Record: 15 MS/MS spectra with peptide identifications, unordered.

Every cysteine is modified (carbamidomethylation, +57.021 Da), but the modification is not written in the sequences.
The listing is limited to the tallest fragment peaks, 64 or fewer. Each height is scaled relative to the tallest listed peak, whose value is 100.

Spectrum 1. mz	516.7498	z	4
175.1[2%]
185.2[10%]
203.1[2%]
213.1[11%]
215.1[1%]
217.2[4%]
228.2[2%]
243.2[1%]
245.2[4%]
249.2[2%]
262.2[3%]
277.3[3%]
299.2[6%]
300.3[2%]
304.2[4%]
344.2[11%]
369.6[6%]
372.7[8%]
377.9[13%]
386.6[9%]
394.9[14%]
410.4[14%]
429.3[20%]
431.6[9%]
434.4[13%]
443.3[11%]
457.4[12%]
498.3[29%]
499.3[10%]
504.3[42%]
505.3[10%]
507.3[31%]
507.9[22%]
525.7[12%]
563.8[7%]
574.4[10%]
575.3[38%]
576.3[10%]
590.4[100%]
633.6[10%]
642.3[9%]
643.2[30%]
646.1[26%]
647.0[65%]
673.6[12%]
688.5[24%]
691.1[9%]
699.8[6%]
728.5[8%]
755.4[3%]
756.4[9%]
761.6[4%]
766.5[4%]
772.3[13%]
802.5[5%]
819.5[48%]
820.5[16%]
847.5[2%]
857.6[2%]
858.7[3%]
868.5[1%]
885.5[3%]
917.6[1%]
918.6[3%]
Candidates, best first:
1. GATHQNYIEFDDRAEGIK 0.90
Elemental formula: C89H134N26O31
Error: -0.4 ppm
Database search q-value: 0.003
Protein match: UDP-N-acetylmuramoyl-L-alanyl-D-glutamate--L-lysine ligase (murE, P65479)
Residues whose order the peaks leave open: G1-N6, F10-D11, R13-K18
Assignments: y10++ 590.4, y11++ 647.0, b9++ 507.9, y4-NH3+ 429.3, y7++ 394.9, b7+ 772.3, y6+ 673.6, y9++ 525.7, b8++ 443.3, b7++ 386.6, y12++ 728.5, y3-H2O+ 299.2, b7-NH3+ 755.4

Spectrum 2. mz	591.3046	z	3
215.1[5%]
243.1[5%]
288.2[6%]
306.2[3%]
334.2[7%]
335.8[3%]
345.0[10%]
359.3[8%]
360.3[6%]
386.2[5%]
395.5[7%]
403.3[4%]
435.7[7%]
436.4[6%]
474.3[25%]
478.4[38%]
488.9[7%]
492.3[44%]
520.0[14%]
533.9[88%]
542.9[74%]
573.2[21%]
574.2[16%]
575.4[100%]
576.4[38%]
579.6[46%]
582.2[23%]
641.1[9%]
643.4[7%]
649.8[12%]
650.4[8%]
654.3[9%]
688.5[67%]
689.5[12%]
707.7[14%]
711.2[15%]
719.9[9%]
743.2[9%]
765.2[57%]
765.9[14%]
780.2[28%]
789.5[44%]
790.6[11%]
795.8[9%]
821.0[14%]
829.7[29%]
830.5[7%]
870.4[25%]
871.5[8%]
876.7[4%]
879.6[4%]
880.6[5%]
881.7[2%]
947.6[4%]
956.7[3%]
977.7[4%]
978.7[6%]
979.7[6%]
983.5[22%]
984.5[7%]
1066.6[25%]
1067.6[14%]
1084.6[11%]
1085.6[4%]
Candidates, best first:
1. LEDFTDYEAITTIIK 0.90
Elemental formula: C81H126N16O28
Error: -0.4 ppm
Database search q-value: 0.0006
Residues whose order the peaks leave open: L1-E2, F4-A9, T12-K15
Assignments: y5+ 575.4, b9-H2O++ 533.9, b9++ 542.9, y6+ 688.5, y13++ 765.2, y5+ iso1 576.4, y4+ 474.3, y14-H2O++ 821.0, y12++ 707.7, b11++ 649.8, y6+ iso1 689.5, b9+ 1084.6, y6++ 345.0, y5++ 288.2, b2+ 243.1, a2+ 215.1, b9+ iso1 1085.6

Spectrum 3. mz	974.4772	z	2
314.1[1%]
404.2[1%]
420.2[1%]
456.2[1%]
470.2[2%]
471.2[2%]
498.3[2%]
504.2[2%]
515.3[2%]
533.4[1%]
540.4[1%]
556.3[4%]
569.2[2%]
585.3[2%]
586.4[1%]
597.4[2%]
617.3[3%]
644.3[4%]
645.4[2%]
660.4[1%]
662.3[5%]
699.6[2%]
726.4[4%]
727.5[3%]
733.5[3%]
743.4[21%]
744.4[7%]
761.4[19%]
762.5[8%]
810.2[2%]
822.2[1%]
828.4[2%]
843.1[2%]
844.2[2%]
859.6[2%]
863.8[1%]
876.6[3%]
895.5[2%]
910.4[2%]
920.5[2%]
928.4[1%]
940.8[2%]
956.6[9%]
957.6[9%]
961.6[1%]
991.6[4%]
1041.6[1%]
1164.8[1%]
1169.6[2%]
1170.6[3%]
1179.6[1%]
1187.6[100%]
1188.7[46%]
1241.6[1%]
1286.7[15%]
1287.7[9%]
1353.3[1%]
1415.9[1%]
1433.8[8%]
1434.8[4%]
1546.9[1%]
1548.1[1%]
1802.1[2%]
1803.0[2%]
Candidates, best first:
1. GTDQLFVPVDQMDQVQK 0.99
Elemental formula: C84H134N22O29S
Error: -0.5 ppm
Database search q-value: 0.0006
Protein match: Transcription-repair-coupling factor (mfd, Q99WA0)
Residues whose order the peaks leave open: G1-L5, P8-V9, Q11-M12, D13-K17
Assignments: y10+ 1187.6, y10+ iso1 1188.7, b7-H2O+ 743.4, b7+ 761.4, y11+ 1286.7, y11+ iso1 1287.7, y12+ 1433.8, b7+ iso1 762.5, b6+ 662.3, y12+ iso1 1434.8, b6-H2O+ 644.3, y8+ 991.6, a7+ 733.5, y10-NH3+ 1170.6, y7+ 876.6, y5+ 617.3, y10-H2O+ 1169.6, b5+ 515.3, y7-NH3+ 859.6, b5-NH3+ 498.3

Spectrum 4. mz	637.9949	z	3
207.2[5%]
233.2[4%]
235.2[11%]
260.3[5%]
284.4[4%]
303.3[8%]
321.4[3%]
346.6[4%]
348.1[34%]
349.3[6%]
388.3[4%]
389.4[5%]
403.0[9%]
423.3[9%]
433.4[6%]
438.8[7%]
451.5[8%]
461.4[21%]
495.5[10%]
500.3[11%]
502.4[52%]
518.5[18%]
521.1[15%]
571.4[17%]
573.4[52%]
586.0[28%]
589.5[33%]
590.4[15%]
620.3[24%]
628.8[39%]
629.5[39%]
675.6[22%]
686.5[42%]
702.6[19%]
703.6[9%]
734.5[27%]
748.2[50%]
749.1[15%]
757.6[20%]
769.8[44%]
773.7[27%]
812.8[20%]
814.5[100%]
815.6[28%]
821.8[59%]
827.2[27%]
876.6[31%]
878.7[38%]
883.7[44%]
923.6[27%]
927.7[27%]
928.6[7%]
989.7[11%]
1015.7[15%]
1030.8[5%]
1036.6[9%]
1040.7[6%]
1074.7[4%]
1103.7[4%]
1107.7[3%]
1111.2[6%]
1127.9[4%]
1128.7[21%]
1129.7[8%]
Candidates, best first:
1. ISEYAAVAALEDQQYLK 0.90
Elemental formula: C86H134N20O29
Error: +0.2 ppm
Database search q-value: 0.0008
Protein match: Histidinol-phosphate aminotransferase (hisC, A6QF32)
Residues whose order the peaks leave open: I1-V7, E11-Q14
Assignments: b16++ 883.7, b9+ 876.6, b15++ 827.2, b7+ 734.5, y7+ 923.6, b10+ 989.7, b10++ 495.5, y8+ 1036.6, y3+ 423.3, b9++ 438.8, y2+ 260.3, y9+ 1107.7

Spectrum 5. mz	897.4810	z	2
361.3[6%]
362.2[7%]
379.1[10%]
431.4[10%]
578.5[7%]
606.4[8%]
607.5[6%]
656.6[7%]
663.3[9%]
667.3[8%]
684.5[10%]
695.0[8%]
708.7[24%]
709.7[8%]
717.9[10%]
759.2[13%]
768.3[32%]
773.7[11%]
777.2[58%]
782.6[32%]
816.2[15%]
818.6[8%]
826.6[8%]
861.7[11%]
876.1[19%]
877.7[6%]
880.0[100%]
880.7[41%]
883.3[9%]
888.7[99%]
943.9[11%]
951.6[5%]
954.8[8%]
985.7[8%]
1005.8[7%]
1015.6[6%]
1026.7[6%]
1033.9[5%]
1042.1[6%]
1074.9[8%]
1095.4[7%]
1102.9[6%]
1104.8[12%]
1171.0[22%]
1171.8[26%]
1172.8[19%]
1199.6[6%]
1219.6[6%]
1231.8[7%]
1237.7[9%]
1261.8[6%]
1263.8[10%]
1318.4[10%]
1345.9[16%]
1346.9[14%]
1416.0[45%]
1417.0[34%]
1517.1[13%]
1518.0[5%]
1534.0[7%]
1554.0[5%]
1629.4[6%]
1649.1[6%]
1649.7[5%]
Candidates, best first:
1. QLHPFPTSVIQDAVNK 0.99
Elemental formula: C81H128N22O24
Error: +0.1 ppm
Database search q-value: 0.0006
Protein match: Pyruvate flavodoxin ferredoxin oxidoreductase, alpha subunit (porA, A0A0H3K8F3)
Residues whose order the peaks leave open: Q1-L2, P4-F5, P6-D12, N15-K16
Assignments: p-H2O++ 888.7, y14++ 777.2, y13+ 1416.0, y13+ iso1 1417.0, y11+ 1171.8, y13++ 708.7, y11+ iso1 1172.8, b12-H2O+ 1345.9, b12-H2O+ iso1 1346.9, b3+ 379.1, y4+ 431.4, b13++ 717.9, b5-NH3+ 606.4, b11-NH3+ 1231.8, b3-NH3+ 362.2, b14+ 1534.0, b3-H2O+ 361.3, y15-NH3+ 1649.1

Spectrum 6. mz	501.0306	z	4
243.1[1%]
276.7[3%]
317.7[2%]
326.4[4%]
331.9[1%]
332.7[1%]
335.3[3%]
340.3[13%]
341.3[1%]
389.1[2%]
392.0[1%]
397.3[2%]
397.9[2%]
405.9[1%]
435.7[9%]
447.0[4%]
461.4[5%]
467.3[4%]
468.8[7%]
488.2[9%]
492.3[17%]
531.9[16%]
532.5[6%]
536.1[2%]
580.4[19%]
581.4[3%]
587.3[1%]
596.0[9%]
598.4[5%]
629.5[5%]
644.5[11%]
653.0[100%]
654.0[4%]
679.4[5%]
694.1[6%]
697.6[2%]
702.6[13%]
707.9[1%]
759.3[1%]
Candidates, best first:
1. EKLNIVNQGLLDPEKYK 0.90
Elemental formula: C90H149N23O28
Error: -0.5 ppm
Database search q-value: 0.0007
Protein match: UPF0435 protein SAV1880 (SAV1880, Q99T01)
Residues whose order the peaks leave open: E1-I5, G9-L10, L11-K17
Assignments: y11++ 653.0, b5-H2O+ 580.4, y9++ 531.9, y12++ 702.6, y10++ 596.0, y11+++ 435.7, b6-H2O+ 679.4, b5+ 598.4, y7++ 447.0, b4-H2O+ 467.3, b5-H2O+ iso1 581.4

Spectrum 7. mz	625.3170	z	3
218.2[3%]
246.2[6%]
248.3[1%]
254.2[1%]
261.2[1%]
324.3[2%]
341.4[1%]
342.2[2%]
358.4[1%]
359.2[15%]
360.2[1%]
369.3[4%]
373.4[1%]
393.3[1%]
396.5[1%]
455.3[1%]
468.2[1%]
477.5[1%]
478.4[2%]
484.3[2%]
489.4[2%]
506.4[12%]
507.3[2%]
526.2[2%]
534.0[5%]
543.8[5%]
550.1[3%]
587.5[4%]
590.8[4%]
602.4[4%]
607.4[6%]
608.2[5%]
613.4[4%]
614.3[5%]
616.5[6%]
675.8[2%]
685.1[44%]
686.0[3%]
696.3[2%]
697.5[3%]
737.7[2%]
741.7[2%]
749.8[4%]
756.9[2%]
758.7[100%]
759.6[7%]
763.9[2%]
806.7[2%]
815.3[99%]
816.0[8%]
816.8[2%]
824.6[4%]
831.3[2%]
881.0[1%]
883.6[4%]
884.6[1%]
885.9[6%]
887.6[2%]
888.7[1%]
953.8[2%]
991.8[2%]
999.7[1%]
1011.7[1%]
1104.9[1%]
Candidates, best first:
1. NMLFIPFKGENVDGHR 0.99
Elemental formula: C84H128N24O23S
Error: -0.7 ppm
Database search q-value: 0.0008
Protein match: UDP-N-acetylmuramoyl-tripeptide--D-alanyl-D-alanine ligase (murF, A0A0H3KHX6)
Residues whose order the peaks leave open: N1-M2, I5-K8, G9-E10, N11-V12, G14-R16
Assignments: y13++ 758.7, y14++ 815.3, y12++ 685.1, b3+ 359.2, b4+ or y9++ 506.4, b2+ 246.2, b5-NH3+ 602.4, y8+ 883.6, y3+ 369.3, y6+ 697.5, a2+ 218.2, b4-NH3+ 489.4, y4+ 484.3, b3+ iso1 360.2, y8+ iso1 884.6

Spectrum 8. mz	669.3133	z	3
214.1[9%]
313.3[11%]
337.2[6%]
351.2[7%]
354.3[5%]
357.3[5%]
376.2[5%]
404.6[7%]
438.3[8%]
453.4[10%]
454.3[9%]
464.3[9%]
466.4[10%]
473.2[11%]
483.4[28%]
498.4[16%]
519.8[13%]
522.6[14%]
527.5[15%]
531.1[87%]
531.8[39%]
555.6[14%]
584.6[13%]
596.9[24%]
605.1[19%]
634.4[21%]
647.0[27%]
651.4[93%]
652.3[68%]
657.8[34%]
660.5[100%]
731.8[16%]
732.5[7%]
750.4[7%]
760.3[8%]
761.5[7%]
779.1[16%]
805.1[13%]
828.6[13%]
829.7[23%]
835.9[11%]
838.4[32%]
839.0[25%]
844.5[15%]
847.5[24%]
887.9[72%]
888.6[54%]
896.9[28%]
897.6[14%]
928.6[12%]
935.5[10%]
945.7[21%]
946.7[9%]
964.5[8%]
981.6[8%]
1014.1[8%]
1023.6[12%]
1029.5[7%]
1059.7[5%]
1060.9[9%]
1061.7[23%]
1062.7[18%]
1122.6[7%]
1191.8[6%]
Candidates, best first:
1. NVVTMNNATPNNASQESSK 0.90
Elemental formula: C79H132N26O33S
Error: +0.5 ppm
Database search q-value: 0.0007
Protein match: Cell division protein SepF (sepF, A6QG89)
Residues whose order the peaks leave open: N1-V2, T4-M5, N6-A8, N11-Q15, E16-K19
Assignments: y10++ 531.1, y17-H2O++ 887.9, y16-H2O++ 838.4, y17++ 896.9, y16++ 847.5, y10+ 1061.7, y10+ iso1 1062.7, y14++ 731.8, b15++ 779.1, b8+ 844.5, b3+ 313.3, b9++ 473.2, b9-H2O++ 464.3, b2+ 214.1, y9+ 964.5

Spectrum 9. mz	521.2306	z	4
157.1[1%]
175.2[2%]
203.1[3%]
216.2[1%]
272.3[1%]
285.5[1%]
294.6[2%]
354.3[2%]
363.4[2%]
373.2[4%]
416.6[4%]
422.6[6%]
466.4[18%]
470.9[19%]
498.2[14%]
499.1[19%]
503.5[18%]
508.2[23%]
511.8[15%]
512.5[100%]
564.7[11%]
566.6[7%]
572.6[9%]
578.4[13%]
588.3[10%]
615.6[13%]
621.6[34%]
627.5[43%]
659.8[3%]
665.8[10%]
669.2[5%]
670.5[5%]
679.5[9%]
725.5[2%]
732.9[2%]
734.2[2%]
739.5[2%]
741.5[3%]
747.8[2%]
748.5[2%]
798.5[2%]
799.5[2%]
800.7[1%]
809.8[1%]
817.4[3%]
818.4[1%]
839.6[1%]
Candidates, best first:
1. SDFNHTDHSTTNHSQTPR 0.99
Elemental formula: C84H124N30O33
Error: -0.7 ppm
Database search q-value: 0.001
Protein match: Serine protease HtrA-like (NWMN_1621, A0A0H3K902)
Residues whose order the peaks leave open: N4-H5, T6-D7, H8-T10, T11-N12, S14-Q15, T16-R18
Assignments: b9-H2O++ or y9-H2O++ 512.5, y16+++ 627.5, b13+++ 499.1, y8++ 470.9, y15+++ 578.4, y17+++ 665.8, y5+ 588.3, b12++ 679.5, b12-H2O++ 670.5, y3+ 373.2, b7+ 817.4, b2+ 203.1, y13++ 741.5, y5++ 294.6, y6+ 725.5, y6++ 363.4, b7+ iso1 818.4

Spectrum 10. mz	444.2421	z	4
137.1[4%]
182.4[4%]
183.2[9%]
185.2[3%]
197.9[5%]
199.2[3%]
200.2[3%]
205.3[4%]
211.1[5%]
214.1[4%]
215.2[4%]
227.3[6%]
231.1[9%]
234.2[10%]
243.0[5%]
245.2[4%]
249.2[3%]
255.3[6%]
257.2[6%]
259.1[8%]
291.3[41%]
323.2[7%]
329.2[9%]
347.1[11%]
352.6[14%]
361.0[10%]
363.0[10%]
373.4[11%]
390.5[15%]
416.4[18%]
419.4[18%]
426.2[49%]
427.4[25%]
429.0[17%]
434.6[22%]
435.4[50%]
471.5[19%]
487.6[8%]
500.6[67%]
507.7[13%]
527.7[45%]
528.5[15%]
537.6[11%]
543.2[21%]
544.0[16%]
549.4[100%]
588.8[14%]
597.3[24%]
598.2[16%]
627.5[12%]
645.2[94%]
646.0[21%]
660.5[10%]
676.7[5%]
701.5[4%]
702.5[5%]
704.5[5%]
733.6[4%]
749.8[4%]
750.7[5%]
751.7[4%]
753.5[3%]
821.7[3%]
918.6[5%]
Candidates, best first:
1. KFPIPHISTGDMFRK 0.99
Elemental formula: C82H128N22O20S
Error: -0.2 ppm
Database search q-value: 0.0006
Protein match: Adenylate kinase (adk, P65201)
Residues whose order the peaks leave open: P5-H6, S8-T9, G10-D11, M12-K15
Assignments: y14+++ 549.4, y11++ 645.2, y13+++ 500.6, y9++ 527.7, y4++ 291.3, b11++ 597.3, y8++ 471.5, b3+ 373.4, b6++ 361.0, b2-NH3+ 259.1, y12++ 701.5, y13++ 749.8, y6+ 753.5

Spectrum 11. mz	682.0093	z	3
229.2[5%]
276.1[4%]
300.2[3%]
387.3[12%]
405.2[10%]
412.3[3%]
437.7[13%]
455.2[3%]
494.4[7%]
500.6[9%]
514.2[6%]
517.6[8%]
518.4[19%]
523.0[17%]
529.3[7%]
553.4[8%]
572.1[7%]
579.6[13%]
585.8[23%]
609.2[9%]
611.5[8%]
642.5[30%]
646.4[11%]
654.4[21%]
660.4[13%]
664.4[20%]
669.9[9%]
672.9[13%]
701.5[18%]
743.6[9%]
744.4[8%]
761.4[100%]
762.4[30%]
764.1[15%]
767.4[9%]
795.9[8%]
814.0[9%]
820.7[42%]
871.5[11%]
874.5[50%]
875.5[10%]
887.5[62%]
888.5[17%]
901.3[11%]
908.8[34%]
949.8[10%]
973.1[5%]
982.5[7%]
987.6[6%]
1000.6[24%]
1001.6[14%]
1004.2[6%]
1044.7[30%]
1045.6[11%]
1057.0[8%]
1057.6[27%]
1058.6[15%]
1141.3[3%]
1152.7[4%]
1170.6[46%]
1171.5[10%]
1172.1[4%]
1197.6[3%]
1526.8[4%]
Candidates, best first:
1. VEDIDEWIGLLDQLEEK 0.99
Elemental formula: C91H142N20O33
Error: +0.6 ppm
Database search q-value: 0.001
Protein match: Uncharacterized protein (NWMN_1768, A0A0H3KDM7)
Residues whose order the peaks leave open: D3-D5
Assignments: y6+ 761.4, b7+ 887.5, y7+ 874.5, b10+ 1170.6, b14++ 820.7, y15++ 908.8, y9+ 1044.7, b11++ 642.5, y6+ iso1 762.4, b9+ 1057.6, b8+ 1000.6, b10++ 585.8, y4+ 518.4, b6+ 701.5, y9++ 523.0, b7+ iso1 888.5, b9+ iso1 1058.6, b13++ 764.1, b8+ iso1 1001.6, y10++ 579.6, y3-H2O+ 387.3, y5+ 646.4, y9+ iso1 1045.6, y3+ 405.2, y7+ iso1 875.5, b16++ 949.8, b10+ iso1 1171.5, y6-H2O+ 743.6, b9++ 529.3, b5+ 572.1, y8++ 494.4, b8-H2O+ 982.5, y8+ 987.6, b2+ 229.2, y16++ 973.1, b13+ 1526.8, y2+ 276.1, b10-H2O+ 1152.7

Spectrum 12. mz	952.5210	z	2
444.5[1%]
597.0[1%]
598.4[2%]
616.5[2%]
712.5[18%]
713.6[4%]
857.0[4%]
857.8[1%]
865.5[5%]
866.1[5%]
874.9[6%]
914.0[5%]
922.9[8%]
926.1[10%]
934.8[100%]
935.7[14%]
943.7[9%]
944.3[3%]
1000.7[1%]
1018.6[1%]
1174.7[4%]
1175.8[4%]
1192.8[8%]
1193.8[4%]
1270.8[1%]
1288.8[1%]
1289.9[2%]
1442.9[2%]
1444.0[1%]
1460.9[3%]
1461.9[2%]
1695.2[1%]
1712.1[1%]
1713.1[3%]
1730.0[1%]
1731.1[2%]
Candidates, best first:
1. IREVVDGYKVEGDLRR 0.90
Elemental formula: C82H138N26O26
Error: -0.1 ppm
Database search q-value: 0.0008
Protein match: Small ribosomal subunit protein uS13 (rpsM, A6QJ68)
Residues whose order the peaks leave open: I1-D6, G7-E11, G12-D13, L14-R15
Assignments: b6+ 712.5, p-H2O++ 943.7, y10+ 1192.8, b15++ 865.5, b6+ iso1 713.6, y10-H2O+ 1174.7, y10+ iso1 1193.8, b15-NH3+ 1713.1, b13+ 1460.9, y5+ 616.5, b13-H2O+ 1442.9, y5-H2O+ 598.4, y11-H2O+ 1289.9, b13+ iso1 1461.9, b15+ 1730.0, b11+ 1288.8, b15-H2O+ 1712.1, y3+ 444.5, b11-H2O+ 1270.8

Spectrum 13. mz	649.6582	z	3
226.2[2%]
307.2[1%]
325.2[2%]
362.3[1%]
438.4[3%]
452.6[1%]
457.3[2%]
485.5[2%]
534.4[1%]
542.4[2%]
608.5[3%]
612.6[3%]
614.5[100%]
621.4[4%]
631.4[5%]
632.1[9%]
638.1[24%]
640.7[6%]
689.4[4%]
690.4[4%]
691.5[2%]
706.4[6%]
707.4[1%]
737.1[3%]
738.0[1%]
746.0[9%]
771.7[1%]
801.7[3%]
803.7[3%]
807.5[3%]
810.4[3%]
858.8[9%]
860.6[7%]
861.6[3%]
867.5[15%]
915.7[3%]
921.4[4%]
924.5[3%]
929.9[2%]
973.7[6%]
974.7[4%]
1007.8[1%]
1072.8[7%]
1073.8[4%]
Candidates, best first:
1. VNNEIRQDGNTGEM[Oxidation]ILK 0.99
Elemental formula: C79H135N25O30S
Error: +0.0 ppm
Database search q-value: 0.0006
Protein match: Uncharacterized protein SAV0968 (SAV0968, Q99VC2)
Residues whose order the peaks leave open: I5-G9, E13-K17
Assignments: y15++ 867.5, y15-H2O++ or y15-NH3++ 858.8, y13++ 746.0, y6+ 706.4, y5-H2O+ 631.4, b11++ 621.4, y8+ 921.4, y7+ 807.5, y14++ 810.4, y16++ 924.5, y5++ 325.2, y6+ iso1 707.4

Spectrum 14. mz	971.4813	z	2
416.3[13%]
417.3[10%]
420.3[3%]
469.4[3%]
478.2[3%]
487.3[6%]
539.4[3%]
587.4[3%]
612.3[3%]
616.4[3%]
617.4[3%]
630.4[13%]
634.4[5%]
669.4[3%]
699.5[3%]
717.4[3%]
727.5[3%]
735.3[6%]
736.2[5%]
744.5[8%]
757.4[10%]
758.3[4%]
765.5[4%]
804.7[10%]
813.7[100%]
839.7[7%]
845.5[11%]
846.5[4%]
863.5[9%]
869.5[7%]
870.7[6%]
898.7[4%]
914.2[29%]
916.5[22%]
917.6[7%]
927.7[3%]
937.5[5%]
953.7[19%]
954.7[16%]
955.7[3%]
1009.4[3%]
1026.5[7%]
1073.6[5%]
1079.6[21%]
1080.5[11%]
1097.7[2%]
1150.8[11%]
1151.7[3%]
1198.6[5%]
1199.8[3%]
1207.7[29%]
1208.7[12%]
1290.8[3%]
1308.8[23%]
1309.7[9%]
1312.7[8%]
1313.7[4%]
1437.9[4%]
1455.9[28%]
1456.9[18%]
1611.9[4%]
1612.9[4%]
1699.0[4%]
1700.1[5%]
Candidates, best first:
1. DKSGVFTGAYATNPLSGEK 0.99
Elemental formula: C85H132N22O30
Error: +0.0 ppm
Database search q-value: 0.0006
Protein match: Leucine--tRNA ligase (leuS, A6QHU1)
Residues whose order the peaks leave open: G4-V5, P14-L15, S16-K19
Assignments: y18++ 914.2, y12+ 1207.7, y14+ 1455.9, y13+ 1308.8, y9+ 916.5, y10+ 1079.6, y14+ iso1 1456.9, y6+ 630.4, y12+ iso1 1208.7, y11+ 1150.8, y10+ iso1 1080.5, y8+ or b9-H2O+ 845.5, b9+ 863.5, y13+ iso1 1309.7, y7+ 744.5, b13+ 1312.7, y9+ iso1 917.6, b10+ 1026.5, b5+ 487.3, b12+ 1198.6, b6+ 634.4, y16+ 1611.9, y16+ iso1 1612.9, b13+ iso1 1313.7, y14-H2O+ 1437.9, y17+ 1699.0, b12+ iso1 1199.8, y6-H2O+ 612.3, b6-H2O+ 616.4, y11+ iso1 1151.7, y7-NH3+ 727.5, b7-H2O+ 717.4, y4+ 420.3, y13-H2O+ 1290.8, b5-H2O+ 469.4, b11+ 1097.7

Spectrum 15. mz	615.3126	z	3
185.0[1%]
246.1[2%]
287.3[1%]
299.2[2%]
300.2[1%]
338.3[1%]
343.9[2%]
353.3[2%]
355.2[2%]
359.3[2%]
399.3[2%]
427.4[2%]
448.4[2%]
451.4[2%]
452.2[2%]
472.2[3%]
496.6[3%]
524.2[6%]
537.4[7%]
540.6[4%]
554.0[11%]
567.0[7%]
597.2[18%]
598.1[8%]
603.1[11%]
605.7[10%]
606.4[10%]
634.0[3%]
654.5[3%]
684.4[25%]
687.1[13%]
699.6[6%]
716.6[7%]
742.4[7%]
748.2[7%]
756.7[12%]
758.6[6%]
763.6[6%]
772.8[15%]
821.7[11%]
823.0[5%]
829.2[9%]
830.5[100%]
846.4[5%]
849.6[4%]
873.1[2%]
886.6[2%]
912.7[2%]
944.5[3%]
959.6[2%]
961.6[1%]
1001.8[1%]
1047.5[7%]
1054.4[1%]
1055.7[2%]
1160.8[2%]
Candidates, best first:
1. AIFNNEDKDIFYVQK 0.99
Elemental formula: C85H126N20O26
Error: +0.4 ppm
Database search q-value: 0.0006
Protein match: N-acetyltransferase family protein (NWMN_2596, A0A0H3KAT2)
Residues whose order the peaks leave open: A1-I2, N4-K8, Y12-Q14
Assignments: y13++ 830.5, y5+ 684.4, y12++ 756.7, y13-H2O++ or y13-NH3++ 821.7, y13+++ 554.0, y4+ 537.4, b9+ 1047.5, b9++ 524.2, b14++ 849.6, y10-H2O++ 634.0, b11++ 654.5, b10+ 1160.8, y7+ 912.7

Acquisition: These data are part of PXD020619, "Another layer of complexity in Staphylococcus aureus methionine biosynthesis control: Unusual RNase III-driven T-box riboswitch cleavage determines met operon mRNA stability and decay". Material from Staphylococcus aureus subsp. aureus str. Newman was analysed. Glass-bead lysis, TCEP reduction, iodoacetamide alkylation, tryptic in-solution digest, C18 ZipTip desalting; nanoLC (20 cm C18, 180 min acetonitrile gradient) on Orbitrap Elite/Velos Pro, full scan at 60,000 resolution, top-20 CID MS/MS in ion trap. The digesting enzyme was trypsin. The fragment scans are low resolution (about ±0.5 m/z).